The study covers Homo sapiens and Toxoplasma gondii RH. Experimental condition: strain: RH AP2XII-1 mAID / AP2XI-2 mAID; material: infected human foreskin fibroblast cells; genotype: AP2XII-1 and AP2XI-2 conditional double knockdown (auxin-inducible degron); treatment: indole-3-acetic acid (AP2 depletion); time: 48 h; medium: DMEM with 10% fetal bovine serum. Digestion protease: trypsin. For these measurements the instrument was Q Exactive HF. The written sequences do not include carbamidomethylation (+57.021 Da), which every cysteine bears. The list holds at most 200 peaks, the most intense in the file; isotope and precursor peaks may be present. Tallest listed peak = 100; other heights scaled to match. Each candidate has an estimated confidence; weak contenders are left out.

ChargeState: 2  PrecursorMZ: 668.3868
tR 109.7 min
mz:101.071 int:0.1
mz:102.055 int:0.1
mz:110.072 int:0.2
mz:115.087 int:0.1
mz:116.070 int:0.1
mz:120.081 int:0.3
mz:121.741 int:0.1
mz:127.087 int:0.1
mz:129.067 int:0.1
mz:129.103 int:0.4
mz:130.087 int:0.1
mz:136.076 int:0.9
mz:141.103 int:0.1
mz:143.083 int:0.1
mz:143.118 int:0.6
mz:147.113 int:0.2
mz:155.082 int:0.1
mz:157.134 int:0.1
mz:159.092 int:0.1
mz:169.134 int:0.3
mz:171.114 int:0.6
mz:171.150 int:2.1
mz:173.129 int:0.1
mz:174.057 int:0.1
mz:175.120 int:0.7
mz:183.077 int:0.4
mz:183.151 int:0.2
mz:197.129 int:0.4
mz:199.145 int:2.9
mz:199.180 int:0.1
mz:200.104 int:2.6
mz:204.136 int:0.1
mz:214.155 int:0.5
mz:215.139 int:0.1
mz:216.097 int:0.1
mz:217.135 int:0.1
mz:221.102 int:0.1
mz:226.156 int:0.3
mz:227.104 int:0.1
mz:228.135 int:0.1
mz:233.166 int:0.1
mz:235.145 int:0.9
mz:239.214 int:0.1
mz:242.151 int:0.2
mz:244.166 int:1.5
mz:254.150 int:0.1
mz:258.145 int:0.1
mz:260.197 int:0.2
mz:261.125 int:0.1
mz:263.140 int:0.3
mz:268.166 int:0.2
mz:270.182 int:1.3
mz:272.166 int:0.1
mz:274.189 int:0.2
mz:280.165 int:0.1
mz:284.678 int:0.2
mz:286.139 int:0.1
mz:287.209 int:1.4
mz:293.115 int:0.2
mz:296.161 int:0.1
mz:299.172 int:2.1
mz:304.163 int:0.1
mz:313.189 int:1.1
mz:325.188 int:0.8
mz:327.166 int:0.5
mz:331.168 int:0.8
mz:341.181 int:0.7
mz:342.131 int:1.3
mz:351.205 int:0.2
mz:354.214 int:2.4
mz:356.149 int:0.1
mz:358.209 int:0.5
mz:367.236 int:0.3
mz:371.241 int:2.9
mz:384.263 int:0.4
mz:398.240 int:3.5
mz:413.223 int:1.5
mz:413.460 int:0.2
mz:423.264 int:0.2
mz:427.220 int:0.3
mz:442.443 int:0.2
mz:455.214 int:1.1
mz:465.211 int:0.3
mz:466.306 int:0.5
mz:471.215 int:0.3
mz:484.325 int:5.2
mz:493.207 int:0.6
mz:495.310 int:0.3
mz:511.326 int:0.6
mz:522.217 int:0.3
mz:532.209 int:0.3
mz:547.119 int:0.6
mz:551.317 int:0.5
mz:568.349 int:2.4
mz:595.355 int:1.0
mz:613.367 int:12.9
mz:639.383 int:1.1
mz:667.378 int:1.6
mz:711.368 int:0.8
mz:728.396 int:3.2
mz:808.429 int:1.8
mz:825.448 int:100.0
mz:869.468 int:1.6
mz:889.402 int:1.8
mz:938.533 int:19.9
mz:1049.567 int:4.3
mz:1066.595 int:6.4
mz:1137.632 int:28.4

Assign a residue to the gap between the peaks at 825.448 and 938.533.
The spacing of 113.085 matches leucine or isoleucine (L/I), whose residue mass is 113.084.

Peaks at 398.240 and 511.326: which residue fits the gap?
They sit 113.086 apart, and that matches leucine or isoleucine (L/I) (residue mass 113.084).

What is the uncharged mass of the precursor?
1334.759 Da; that is (m/z − 1.00728) times 2.

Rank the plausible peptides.
VVAQIPDEIPVR
Confidence in the match: 99%

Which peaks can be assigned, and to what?
y1 at 175.120; y2 at 274.189; y3 at 371.241; y4 at 484.325; y5 at 613.367; y6 at 728.396; y7 at 825.448; y7++ at 413.223; y8 at 938.533; y9 at 1066.595; y10 at 1137.632; b2 at 199.145; b3 at 270.182; b4 at 398.240; b5 at 511.326; y3-NH3 at 354.214; y5-H2O at 595.355; y6-NH3 at 711.368; y7-NH3 at 808.429; y9-NH3 at 1049.567; a2 at 171.150; internal VA-CO at 143.118; internal PV-CO at 169.134; internal VA at 171.114; internal PV at 197.129; internal AQ at 200.104; internal QI-CO at 214.155; internal QI at 242.151; internal VAQ at 299.172; internal AQI at 313.189; internal PDE at 342.131; internal IPDE at 455.214; imm. Q at 101.071; imm. E at 102.055

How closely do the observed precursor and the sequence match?
m/z (calc) = 668.3852; error = +2.4 ppm.

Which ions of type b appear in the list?
b2, b3, b4 and b5.

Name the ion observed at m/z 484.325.
m/z 484.325: y4, the last 4 residues (IPVR), charge 1+.

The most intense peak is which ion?
m/z 825.448 represents y7, namely the last 7 residues (PDEIPVR), charge 1+.